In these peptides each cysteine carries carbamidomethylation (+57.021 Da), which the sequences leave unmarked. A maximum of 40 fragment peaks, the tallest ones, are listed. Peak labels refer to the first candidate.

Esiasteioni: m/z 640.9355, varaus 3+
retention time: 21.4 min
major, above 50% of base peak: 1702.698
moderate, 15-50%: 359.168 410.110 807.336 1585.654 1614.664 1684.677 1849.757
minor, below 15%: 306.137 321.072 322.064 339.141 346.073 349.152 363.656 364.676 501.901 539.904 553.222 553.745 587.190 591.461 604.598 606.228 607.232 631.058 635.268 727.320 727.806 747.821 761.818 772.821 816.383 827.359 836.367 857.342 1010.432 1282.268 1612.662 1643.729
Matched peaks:
| m/z | ion |
|---|---|
| 306.137 | b3 |
| 339.141 | GSHG internal |
| 349.152 | b8-H2O++ |
| 359.168 | b4-H2O |
| 410.110 | y3 |
| 553.222 | y10++ |
| 606.228 | y5 |
| 635.268 | p-NH3+++ |
| 772.821 | y15++ |
| 827.359 | b17-H2O++ |
| 836.367 | b17++ |
| 857.342 | y8 |
| 1684.677 | y17-H2O |
| 1702.698 | y17 |
| 1849.757 | y18 |
Proposed sequence: AFSAGSHGTTFGGHPVCCA (probable)
Mods: only the fixed ones
Calculated monoisotopic mass: 1919.8043 Da
Explained intensity: 53%
Bond coverage: 9 of 18
Termini: one end was not made by the enzyme

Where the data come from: Proteins were cut into peptides with trypsin.